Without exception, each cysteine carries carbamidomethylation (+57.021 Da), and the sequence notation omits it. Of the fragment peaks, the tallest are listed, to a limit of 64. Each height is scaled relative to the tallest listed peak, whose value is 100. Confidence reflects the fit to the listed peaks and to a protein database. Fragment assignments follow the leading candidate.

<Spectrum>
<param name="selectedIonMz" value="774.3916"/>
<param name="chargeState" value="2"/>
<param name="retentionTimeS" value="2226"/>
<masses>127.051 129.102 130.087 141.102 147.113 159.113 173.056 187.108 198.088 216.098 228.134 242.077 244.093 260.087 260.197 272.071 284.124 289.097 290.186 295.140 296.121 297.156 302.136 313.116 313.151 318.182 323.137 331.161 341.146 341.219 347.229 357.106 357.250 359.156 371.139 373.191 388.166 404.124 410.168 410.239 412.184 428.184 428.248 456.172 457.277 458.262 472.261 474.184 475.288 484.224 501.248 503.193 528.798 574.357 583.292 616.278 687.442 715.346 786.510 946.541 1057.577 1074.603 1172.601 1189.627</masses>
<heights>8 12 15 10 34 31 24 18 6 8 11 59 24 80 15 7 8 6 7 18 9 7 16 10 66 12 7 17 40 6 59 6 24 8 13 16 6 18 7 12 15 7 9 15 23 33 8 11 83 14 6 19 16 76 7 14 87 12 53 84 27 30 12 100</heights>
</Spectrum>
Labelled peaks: 147.113 [y1 +K]; 260.197 [y2 +I]; 347.229 [y3 +S]; 475.288 [y4 +Q]; 574.357 [y5 +V]; 687.442 [y6 +L]; 786.510 [y7 +V]; 946.541 [y8 +C]; 1074.603 [y9 +Q]; 1189.627 [y10 +D]; 173.056 [b2 +GD]; 260.087 [b3 +S]; 359.156 [b4 +V]; 474.184 [b5 +D]; 129.102 [y1-H2O]; 130.087 [y1-NH3]; 457.277 [y4-H2O]; 458.262 [y4-NH3]; 1057.577 [y9-NH3]; 528.798 [y9-H2O^2]; 1172.601 [y10-NH3]; 242.077 [b3-H2O]; 341.146 [b4-H2O]; 456.172 [b5-H2O]; 331.161 [a4]; 159.113 [int SV-CO]; 187.108 [int SV]; 198.088 [int QS-H2O]; 216.098 [int QS]; 228.134 [int VQ]; 244.093 [int DQ]; 284.124 [int DSV-H2O]; 289.097 [int QC]; 302.136 [int DSV]; 341.219 [int LVQ]; 373.191 [int CVL]; 388.166 [int QCV]; 404.124 [int DQC]; 428.248 [int LVQS]; 472.261 [int CVLV]; 501.248 [int QCVL]; 503.193 [int VDQC]
Match: GDSVDQCVLVQSIK
How sure: high, 99%
Modified residues: only the fixed ones
Chemical formula: C64H110N18O24S
Theoretical neutral mass: 1546.7661 Da
Error: +1.6 ppm
Backbone bonds with an ion: 12 of 13
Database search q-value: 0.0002
Precursor neutral mass: 1546.769 Da
Order not fixed by the main ion series: G1-D2

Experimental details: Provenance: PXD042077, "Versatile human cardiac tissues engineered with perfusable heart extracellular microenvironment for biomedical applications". This sample is of Sus scrofa domesticus origin. The proteins underwent trypsin digestion. The fragmentation method was HCD, and the measurements were made on Q Exactive HF.